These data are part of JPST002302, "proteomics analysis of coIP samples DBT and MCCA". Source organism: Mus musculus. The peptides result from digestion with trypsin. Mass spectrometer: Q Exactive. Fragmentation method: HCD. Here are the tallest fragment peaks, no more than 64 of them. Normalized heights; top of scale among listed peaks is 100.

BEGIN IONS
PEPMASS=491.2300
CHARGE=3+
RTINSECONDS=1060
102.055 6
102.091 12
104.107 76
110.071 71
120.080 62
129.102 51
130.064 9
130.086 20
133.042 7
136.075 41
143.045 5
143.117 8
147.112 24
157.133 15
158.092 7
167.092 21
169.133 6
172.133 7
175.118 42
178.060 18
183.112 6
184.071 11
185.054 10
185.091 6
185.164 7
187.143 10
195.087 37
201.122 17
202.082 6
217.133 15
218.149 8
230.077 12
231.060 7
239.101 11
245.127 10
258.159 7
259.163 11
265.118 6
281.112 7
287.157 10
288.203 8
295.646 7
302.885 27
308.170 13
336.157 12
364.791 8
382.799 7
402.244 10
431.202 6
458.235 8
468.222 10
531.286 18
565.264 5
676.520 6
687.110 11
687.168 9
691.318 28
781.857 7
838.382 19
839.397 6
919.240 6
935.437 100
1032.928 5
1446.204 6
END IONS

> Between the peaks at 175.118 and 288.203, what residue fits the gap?
It works out to 113.085, which fits leucine or isoleucine (L/I) (residue mass 113.084).

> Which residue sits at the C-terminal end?
Arginine [R].

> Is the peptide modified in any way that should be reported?
Yes, specifically carbamidomethylation on C8.

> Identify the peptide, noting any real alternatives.
NDLGHPFC(cam)ENLR (99%)

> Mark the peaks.
102.06 imm E, 110.07 imm H, 120.08 imm F, 133.04 imm C(cam), 158.09 y1-NH3, 175.12 y1, 202.08 a2, 230.08 b2, 288.20 y2, 308.17 LGH internal, 402.24 y3, 468.22 y7++, 531.29 y4, 565.26 y9++, 691.32 y5, 838.38 y6, 935.44 y7

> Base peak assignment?
m/z 935.437: y7, the last 7 residues (PFCENLR), charge 1+.

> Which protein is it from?
Glycogen debranching enzyme (Agl, F8VPN4), residues 950 to 961.

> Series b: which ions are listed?
b2.

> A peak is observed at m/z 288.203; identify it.
That's y2 at m/z 288.203, in other words the last 2 residues (LR), charge 1+.